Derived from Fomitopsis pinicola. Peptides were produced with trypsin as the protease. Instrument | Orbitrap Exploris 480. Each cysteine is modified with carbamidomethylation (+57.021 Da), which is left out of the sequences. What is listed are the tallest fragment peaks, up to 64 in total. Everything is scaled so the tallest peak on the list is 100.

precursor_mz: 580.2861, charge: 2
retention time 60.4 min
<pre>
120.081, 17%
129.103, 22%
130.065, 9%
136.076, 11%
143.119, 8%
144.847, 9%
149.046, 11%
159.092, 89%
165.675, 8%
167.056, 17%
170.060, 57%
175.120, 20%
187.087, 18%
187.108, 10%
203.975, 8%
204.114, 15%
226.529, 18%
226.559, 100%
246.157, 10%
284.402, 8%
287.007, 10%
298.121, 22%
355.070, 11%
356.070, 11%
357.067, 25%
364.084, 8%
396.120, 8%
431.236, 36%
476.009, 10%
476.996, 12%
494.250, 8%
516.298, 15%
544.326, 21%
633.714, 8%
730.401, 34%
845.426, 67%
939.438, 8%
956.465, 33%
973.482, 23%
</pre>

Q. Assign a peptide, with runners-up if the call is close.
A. {"WQDWINAAR": "firm, 99%"}

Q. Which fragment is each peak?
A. {"175.120": "y1", "246.157": "y2", "431.236": "y4", "544.326": "y5", "730.401": "y6", "845.426": "y7", "973.482": "y8", "956.465": "y8-NH3", "298.121": "b2-NH3", "159.092": "immonium W"}

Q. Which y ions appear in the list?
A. y1, y2, y4, y5, y6, y7 and y8.

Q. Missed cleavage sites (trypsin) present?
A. No site was missed.

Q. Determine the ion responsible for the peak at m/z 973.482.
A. m/z 973.482: y8, the last 8 residues (QDWINAAR), charge 1+.